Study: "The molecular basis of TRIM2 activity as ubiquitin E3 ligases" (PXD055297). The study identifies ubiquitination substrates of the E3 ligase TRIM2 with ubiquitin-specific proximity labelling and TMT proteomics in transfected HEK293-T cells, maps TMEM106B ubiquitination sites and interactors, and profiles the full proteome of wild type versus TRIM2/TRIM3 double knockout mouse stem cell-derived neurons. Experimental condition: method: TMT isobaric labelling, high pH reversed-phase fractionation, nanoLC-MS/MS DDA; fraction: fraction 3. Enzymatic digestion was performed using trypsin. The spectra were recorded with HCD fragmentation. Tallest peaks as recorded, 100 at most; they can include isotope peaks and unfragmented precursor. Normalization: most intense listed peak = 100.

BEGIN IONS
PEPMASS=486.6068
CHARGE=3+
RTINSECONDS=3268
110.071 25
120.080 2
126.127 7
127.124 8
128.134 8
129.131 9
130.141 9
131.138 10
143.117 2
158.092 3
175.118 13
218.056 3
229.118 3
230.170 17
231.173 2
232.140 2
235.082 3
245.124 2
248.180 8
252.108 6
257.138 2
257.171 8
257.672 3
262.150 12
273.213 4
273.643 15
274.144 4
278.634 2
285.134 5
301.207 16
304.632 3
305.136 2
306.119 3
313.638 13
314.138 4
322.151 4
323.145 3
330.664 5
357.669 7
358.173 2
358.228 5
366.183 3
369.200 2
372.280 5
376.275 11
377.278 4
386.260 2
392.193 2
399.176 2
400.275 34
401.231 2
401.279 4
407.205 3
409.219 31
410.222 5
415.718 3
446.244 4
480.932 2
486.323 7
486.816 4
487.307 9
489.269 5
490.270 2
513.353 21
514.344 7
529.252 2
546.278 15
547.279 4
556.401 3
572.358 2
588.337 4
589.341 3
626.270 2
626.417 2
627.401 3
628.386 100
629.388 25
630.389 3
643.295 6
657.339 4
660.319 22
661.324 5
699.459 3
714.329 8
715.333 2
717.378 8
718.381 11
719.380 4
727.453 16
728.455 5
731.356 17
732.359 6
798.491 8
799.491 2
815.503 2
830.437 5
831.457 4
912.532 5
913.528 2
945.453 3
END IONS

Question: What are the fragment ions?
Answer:
y1 175.118
y2 262.150
y3 409.219
y4 546.278
y4++ 273.643
y5 660.319
y5++ 330.664
y6 731.356
y6++ 366.183
y7++ 415.718
y8 945.453
b1 301.207
b2 400.275
b4 628.386
b5 727.453
b6 798.491
b7 912.532
y1-NH3 158.092
y2-NH3 245.124
y3-NH3 392.193
y4-NH3 529.252
y5-NH3 643.295
y5-NH3++ 322.151
y6-NH3 714.329
y6-NH3++ 357.669
y7-NH3++ 407.205
a1 273.213
a2 372.280
a5 699.459
parent-NH3+++ 480.932
internal-LD 229.118
internal-NH 252.108
internal-HF-CO 257.138
internal-HF 285.134
internal-ANH 323.145
internal-NHF 399.176
immonium H 110.071
immonium F 120.080
cleaved tag 230.170
reporter ion 126.127
reporter ion 127.124
reporter ion 128.134
reporter ion 129.131
reporter ion 130.141
reporter ion 131.138
cleaved tag isotope 231.173
y4++ isotope 274.144
y6-NH3++ isotope 358.173
b2 isotope 401.279
y3 isotope 410.222
y4 isotope 547.279
b4 isotope 629.388
b4 2nd isotope 630.389
y5 isotope 661.324
y6-NH3 isotope 715.333
b5 isotope 728.455
y6 isotope 732.359
b6 isotope 799.491
b7 isotope 913.528

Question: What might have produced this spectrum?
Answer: (tmt)-AVLDVANHFSR
Confidence: firm
Other contenders: none close

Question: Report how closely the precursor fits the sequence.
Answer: The error is -0.3 ppm, given a calculated m/z of 486.6069.